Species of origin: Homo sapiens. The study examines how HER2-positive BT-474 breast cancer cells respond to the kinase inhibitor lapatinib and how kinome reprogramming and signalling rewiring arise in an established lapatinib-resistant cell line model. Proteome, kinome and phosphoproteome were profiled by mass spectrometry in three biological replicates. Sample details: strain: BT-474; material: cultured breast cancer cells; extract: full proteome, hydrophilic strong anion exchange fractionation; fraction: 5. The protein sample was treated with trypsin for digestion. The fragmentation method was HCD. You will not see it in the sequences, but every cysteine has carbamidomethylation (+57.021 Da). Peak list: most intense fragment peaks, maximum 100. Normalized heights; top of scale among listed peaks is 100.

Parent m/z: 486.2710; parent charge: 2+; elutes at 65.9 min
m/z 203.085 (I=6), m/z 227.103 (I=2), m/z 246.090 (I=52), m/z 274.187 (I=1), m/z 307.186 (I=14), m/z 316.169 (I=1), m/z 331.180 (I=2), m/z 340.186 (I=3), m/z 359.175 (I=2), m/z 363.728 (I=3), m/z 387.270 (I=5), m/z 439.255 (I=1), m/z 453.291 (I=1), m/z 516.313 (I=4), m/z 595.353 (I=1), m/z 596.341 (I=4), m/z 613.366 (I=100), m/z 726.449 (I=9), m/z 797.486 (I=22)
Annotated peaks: y2 +VR (274.187), y3 +L (387.270), y4 +E (516.313), y5 +P (613.366), y5++ (307.186), y6 +L (726.449), y6++ (363.728), y7 +A (797.486), b2 +[+43.0058]-MA (246.090), b3 +L (359.175), y5-H2O (595.353), y5-NH3 (596.341), a3 (331.180), int PE (227.103), int LPE (340.186), int PELV (439.255)
Candidates, best first:
  [+43.0058]-MALPELVR: 99%
Modified residues: carbamylation on the N-terminus
Formula: C42H74N12O12S
Calculated monoisotopic mass: 970.5270 Da
Error: +0.5 ppm
Bonds covered: 6 of 7
Neutral mass: 970.527 Da